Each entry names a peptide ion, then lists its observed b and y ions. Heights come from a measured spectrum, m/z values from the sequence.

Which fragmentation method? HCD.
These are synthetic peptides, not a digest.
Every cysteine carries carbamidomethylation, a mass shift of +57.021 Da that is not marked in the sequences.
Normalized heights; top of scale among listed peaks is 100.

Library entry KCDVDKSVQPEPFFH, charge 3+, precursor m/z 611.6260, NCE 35
156.077 | 100.0 [y_1]
547.266 | 78.6 [y_4]
773.362 | 44.8 [y_6]
303.145 | 39.0 [y_2]
618.255 | 29.2 [b_5]
746.350 | 11.6 [b_6]
503.228 | 9.1 [b_4]
932.451 | 8.0 [b_8]
1060.509 | 7.4 [b_9]
450.214 | 7.0 [y_3]
289.133 | 6.8 [b_2]
404.160 | 6.8 [b_3]
387.184 | 6.4 [y_6^2]
643.806 | 5.3 [b_11^2]
833.382 | 4.6 [b_7]
1087.521 | 4.4 [y_9]
417.195 | 4.3 [b_7^2]
466.729 | 4.3 [b_8^2]
676.309 | 4.2 [y_5]
274.137 | 3.5 [y_4^2]
530.758 | 3.4 [b_9^2]
579.285 | 2.5 [b_10^2]
451.214 | 2.5 [y_7^2]
692.332 | 2.4 [b_12^2]
1000.489 | 2.3 [y_8]
765.867 | 1.9 [b_13^2]
1286.604 | 1.8 [b_11]
852.888 | 1.7 [y_14^2]
608.311 | 1.6 [y_10^2]
772.873 | 1.2 [y_13^2]

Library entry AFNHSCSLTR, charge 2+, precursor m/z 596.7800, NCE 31
723.345 | 100.0 [y_6]
561.261 | 73.2 [y_9^2]
175.119 | 58.7 [y_1]
219.113 | 36.8 [b_2]
636.313 | 34.5 [y_5]
487.727 | 31.1 [y_8^2]
470.215 | 29.2 [b_4]
860.404 | 29.1 [y_7]
430.706 | 27.9 [y_7^2]
974.447 | 20.8 [y_8]
476.283 | 8.9 [y_4]
557.247 | 8.1 [b_5]
333.156 | 7.2 [b_3]
276.167 | 5.0 [y_2]

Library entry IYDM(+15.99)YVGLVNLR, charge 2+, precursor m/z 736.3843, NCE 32
671.420 | 100.0 [y_6]
770.488 | 54.6 [y_7]
933.552 | 42.9 [y_8]
1195.614 | 20.6 [y_10]
392.182 | 18.3 [b_3]
501.314 | 14.7 [y_4]
402.246 | 12.2 [y_3]
614.398 | 8.2 [y_5]
277.155 | 7.9 [b_2]
1080.587 | 7.5 [y_9]
539.217 | 7.4 [b_4]
175.119 | 7.1 [y_1]
288.203 | 3.6 [y_2]
1358.677 | 3.4 [y_11]
702.280 | 2.1 [b_5]
540.797 | 1.1 [y_9^2]
858.370 | 1.0 [b_7]
801.349 | 0.9 [b_6]
679.842 | 0.4 [y_11^2]

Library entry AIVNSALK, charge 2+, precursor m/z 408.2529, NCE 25
631.377 | 100.0 [y_6]
185.128 | 46.6 [b_2]
532.309 | 19.9 [y_5]
316.192 | 6.2 [y_6^2]
372.734 | 6.1 [y_7^2]
418.266 | 5.6 [y_4]
260.197 | 4.3 [y_2]
147.113 | 3.2 [y_1]
284.197 | 2.7 [b_3]
744.461 | 2.5 [y_7]
331.234 | 2.1 [y_3]
485.272 | 2.1 [b_5]
398.240 | 0.3 [b_4]
556.309 | 0.2 [b_6]
669.393 | 0.1 [b_7]

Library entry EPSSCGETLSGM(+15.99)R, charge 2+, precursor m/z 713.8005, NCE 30
866.404 | 100.0 [y_8]
466.208 | 70.4 [y_4]
680.340 | 69.7 [y_6]
1026.434 | 38.8 [y_9]
379.176 | 36.1 [y_3]
579.292 | 33.9 [y_5]
649.279 | 24.5 [y_12^2]
809.382 | 22.9 [y_7]
1200.498 | 17.5 [y_11]
1113.466 | 17.1 [y_10]
513.721 | 14.2 [y_9^2]
175.119 | 10.9 [y_1]
557.237 | 6.9 [y_10^2]
322.154 | 5.8 [y_2]
227.103 | 4.7 [b_2]
600.753 | 2.4 [y_11^2]
314.135 | 1.4 [b_3]
401.167 | 1.4 [b_4]

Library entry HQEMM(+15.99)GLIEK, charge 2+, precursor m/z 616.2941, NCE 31
266.125 | 100.0 [b_2]
843.349 | 87.5 [b_7]
276.155 | 80.9 [y_2]
730.265 | 74.1 [b_6]
147.113 | 72.3 [y_1]
966.463 | 70.3 [y_8]
956.433 | 54.0 [b_8]
1094.522 | 50.0 [y_9]
389.239 | 39.6 [y_3]
1085.475 | 30.4 [b_9]
559.345 | 24.6 [y_5]
365.636 | 21.5 [b_6^2]
395.167 | 20.2 [b_3]
837.421 | 18.2 [y_7]
337.125 | 18.0 [b_5^2]
526.208 | 16.1 [b_4]
673.243 | 13.1 [b_5]
547.765 | 12.6 [y_9^2]
422.178 | 9.7 [b_7^2]
706.380 | 9.2 [y_6]
502.324 | 3.9 [y_4]

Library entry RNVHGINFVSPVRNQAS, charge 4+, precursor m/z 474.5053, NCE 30
396.217 | 100.0 [b_7^2]
469.751 | 97.8 [b_8^2]
106.050 | 25.1 [y_1]
771.411 | 21.9 [y_7]
858.443 | 13.7 [y_8]
339.196 | 12.0 [b_6^2]
282.654 | 11.9 [b_5^2]
375.537 | 10.6 [b_10^3]
562.802 | 9.7 [b_10^2]
564.300 | 9.3 [b_5]
519.286 | 9.1 [b_9^2]
386.209 | 7.9 [y_7^2]
507.279 | 6.9 [b_4]
370.220 | 6.3 [b_3]
677.384 | 6.1 [b_6]
177.087 | 6.1 [y_2]
791.427 | 5.8 [b_7]
575.290 | 4.5 [y_5]
674.358 | 4.2 [y_6]
254.143 | 3.6 [b_4^2]
938.495 | 3.1 [b_8]
573.645 | 2.6 [b_15^3]
580.304 | 2.5 [y_16^3]
530.959 | 1.9 [b_14^3]
795.934 | 1.9 [b_14^2]
597.324 | 1.7 [b_16^3]

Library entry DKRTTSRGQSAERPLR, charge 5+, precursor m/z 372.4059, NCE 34
419.565 | 100.0 [y_11^3]
453.248 | 81.8 [y_12^3]
486.931 | 70.8 [y_13^3]
175.119 | 69.4 [y_1]
385.256 | 59.3 [y_3]
414.738 | 55.5 [y_7^2]
371.222 | 53.3 [y_6^2]
507.278 | 44.0 [y_9^2]
335.703 | 33.9 [y_5^2]
271.182 | 25.9 [y_4^2]
400.230 | 23.0 [b_3]
288.203 | 19.6 [y_2]
193.132 | 18.4 [y_3^2]
345.182 | 11.5 [b_6^2]
594.808 | 10.7 [b_11^2]
200.619 | 7.5 [b_3^2]

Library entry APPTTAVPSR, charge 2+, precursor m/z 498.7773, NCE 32
828.457 | 100.0 [y_8]
463.259 | 67.2 [y_9^2]
169.097 | 22.4 [b_2]
630.357 | 11.7 [y_6]
731.405 | 11.6 [y_7]
414.732 | 11.4 [y_8^2]
359.204 | 7.0 [y_3]
529.309 | 6.8 [y_5]
458.272 | 4.0 [y_4]
266.150 | 1.5 [b_3]
175.119 | 1.3 [y_1]
468.245 | 1.2 [b_5]
367.198 | 0.9 [b_4]
638.351 | 0.8 [b_7]
539.282 | 0.6 [b_6]
925.510 | 0.2 [y_9]
262.151 | 0.2 [y_2]
366.206 | 0.2 [y_7^2]

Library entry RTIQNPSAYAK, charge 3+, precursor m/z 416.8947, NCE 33
147.113 | 100.0 [y_1]
371.240 | 45.4 [b_3]
499.299 | 38.0 [b_4]
636.335 | 31.0 [y_6]
613.342 | 28.5 [b_5]
218.150 | 23.9 [y_2]
539.282 | 22.0 [y_5]
258.156 | 15.6 [b_2]
186.124 | 14.1 [b_3^2]
452.250 | 12.8 [y_4]
381.213 | 11.4 [y_3]
318.671 | 10.4 [y_6^2]
496.264 | 7.0 [y_9^2]
868.464 | 5.5 [b_8]

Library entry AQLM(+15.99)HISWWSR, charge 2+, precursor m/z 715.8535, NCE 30
721.342 | 100.0 [y_5]
200.103 | 86.1 [b_2]
971.485 | 80.7 [y_7]
834.426 | 72.1 [y_6]
616.306 | 51.3 [y_9^2]
175.119 | 42.4 [y_1]
313.187 | 33.3 [b_3]
486.246 | 30.9 [y_7^2]
634.310 | 25.7 [y_4]
1118.520 | 24.4 [y_8]
559.764 | 22.2 [y_8^2]
1231.604 | 16.1 [y_9]
710.365 | 14.5 [b_6]
448.230 | 13.7 [y_3]
597.281 | 12.5 [b_5]
262.151 | 10.9 [y_2]
680.335 | 7.6 [y_10^2]

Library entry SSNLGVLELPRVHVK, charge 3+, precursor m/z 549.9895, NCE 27
623.885 | 100.0 [y_11^2]
545.840 | 28.2 [y_9^2]
680.427 | 21.3 [y_12^2]
737.449 | 21.0 [y_13^2]
289.114 | 18.2 [b_3]
595.374 | 11.5 [y_10^2]
175.071 | 9.6 [b_2]
402.198 | 8.6 [b_4]
147.113 | 6.4 [y_1]
489.298 | 4.9 [y_8^2]
246.181 | 4.4 [y_2]
735.462 | 4.2 [y_6]
424.777 | 2.7 [y_7^2]
558.288 | 1.7 [b_6]
459.220 | 1.3 [b_5]

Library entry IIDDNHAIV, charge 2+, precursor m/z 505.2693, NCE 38
227.175 | 100.0 [b_2]
779.368 | 96.1 [b_7]
783.363 | 78.6 [y_7]
439.266 | 66.0 [y_4]
118.086 | 54.1 [y_1]
896.447 | 46.5 [y_8]
708.331 | 42.6 [b_6]
354.669 | 26.7 [b_6^2]
231.170 | 24.7 [y_2]
668.336 | 12.8 [y_6]
342.202 | 10.7 [b_3]
220.137 | 7.5 [y_4^2]
457.229 | 7.4 [b_4]
390.188 | 4.9 [b_7^2]